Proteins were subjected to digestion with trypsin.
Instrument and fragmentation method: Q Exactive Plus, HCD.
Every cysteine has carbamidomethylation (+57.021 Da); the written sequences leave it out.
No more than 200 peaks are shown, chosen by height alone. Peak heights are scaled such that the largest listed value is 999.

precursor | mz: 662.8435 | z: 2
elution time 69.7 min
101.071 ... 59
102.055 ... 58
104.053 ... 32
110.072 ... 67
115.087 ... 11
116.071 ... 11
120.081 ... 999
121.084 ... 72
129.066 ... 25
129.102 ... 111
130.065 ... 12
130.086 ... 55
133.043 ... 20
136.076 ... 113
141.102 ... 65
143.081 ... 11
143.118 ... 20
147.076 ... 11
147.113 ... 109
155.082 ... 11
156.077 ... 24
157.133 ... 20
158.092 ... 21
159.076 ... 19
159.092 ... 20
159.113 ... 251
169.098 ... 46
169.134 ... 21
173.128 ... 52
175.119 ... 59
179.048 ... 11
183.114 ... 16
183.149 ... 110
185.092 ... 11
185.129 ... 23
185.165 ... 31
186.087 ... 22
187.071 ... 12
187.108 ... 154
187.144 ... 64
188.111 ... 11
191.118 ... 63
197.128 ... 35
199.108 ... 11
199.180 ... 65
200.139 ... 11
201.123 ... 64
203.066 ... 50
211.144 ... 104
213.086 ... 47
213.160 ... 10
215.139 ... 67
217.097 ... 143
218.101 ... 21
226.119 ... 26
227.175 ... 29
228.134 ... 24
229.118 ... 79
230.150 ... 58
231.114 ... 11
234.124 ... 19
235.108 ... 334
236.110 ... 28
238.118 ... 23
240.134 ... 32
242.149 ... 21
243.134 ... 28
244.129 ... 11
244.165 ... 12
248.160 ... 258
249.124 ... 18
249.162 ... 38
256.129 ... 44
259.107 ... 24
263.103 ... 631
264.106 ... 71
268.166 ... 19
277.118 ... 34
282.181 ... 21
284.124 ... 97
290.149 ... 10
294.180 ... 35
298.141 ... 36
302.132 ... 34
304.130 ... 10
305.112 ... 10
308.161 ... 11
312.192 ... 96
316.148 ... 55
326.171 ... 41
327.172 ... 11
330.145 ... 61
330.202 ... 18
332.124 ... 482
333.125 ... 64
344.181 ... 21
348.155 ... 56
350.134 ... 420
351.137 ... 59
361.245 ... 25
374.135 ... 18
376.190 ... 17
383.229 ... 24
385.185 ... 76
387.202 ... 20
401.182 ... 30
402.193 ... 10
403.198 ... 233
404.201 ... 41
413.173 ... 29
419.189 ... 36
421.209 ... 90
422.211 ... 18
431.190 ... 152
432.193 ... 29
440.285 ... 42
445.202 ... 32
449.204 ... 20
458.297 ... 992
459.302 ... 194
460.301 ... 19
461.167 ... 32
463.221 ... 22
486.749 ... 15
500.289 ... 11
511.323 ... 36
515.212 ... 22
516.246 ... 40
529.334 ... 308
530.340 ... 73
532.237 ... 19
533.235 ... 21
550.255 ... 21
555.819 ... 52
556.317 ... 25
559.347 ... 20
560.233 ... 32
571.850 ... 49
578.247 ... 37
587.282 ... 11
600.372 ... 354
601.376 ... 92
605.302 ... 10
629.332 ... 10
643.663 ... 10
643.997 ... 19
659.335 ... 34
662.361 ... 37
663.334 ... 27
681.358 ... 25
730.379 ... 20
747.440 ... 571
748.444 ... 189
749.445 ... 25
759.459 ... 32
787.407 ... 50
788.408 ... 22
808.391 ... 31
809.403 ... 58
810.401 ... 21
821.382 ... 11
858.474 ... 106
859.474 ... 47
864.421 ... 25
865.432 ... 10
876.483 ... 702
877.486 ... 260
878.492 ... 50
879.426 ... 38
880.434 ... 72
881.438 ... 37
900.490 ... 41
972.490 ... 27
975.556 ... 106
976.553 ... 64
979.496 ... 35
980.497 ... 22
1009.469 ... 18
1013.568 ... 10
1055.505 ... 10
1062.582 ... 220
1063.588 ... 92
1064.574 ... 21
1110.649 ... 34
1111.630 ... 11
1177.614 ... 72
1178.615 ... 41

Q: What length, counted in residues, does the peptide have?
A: Peptide length = 12 residues.

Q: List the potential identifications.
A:
- FDSVEFAAPITK, almost certain, 99%

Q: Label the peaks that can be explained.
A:
147.113  y1
248.160  y2
361.245  y3
458.297  y4
529.334  y5
600.372  y6
747.440  y7
876.483  y8
975.556  y9
1062.582  y10
1177.614  y11
263.103  b2
350.134  b3
449.204  b4
578.247  b5
129.102  y1-H2O
130.086  y1-NH3
230.150  y2-H2O
440.285  y4-H2O
511.323  y5-H2O
858.474  y8-H2O
332.124  b3-H2O
431.190  b4-H2O
560.233  b5-H2O
235.108  a2
421.209  a4
550.255  a5
115.087  internal-AA-CO
141.102  internal-AP-CO
143.081  internal-AA
159.113  internal-SV-CO
169.098  internal-AP
183.149  internal-PI-CO
187.108  internal-SV
187.144  internal-IT-CO
197.128  internal-IT-H2O
201.123  internal-VE-CO
203.066  internal-DS
211.144  internal-PI
215.139  internal-IT
229.118  internal-VE
240.134  internal-AAP
249.124  internal-EF-CO
259.107  internal-EF-H2O
277.118  internal-EF
282.181  internal-API
290.149  internal-FAA
294.180  internal-PIT-H2O
298.141  internal-SVE-H2O
312.192  internal-PIT
316.148  internal-SVE
330.145  internal-EFA-H2O
348.155  internal-EFA
383.229  internal-APIT
387.202  internal-FAAP
463.221  internal-SVEF
102.055  E immonium
120.081  F immonium
121.084  F immonium iso1
188.111  internal-SV iso1
236.110  a2 iso1
249.162  y2 iso1
264.106  b2 iso1
333.125  b3-H2O iso1
351.137  b3 iso1
422.211  a4 iso1
432.193  b4-H2O iso1
459.302  y4 iso1
460.301  y4 iso2
530.340  y5 iso1
601.376  y6 iso1
748.444  y7 iso1
749.445  y7 iso2
859.474  y8-H2O iso1
877.486  y8 iso1
878.492  y8 iso2
976.553  y9 iso1
1063.588  y10 iso1
1178.615  y11 iso1

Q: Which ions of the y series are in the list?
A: y1, y2, y3, y4, y5, y6, y7, y8, y9, y10 and y11.

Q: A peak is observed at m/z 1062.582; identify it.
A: m/z 1062.582 is y10: the last 10 residues (SVEFAAPITK), charge 1+.

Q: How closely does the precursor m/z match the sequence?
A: The calculated m/z comes out at 662.8428, for an error of +1.0 ppm.

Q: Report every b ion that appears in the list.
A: b2, b3, b4 and b5.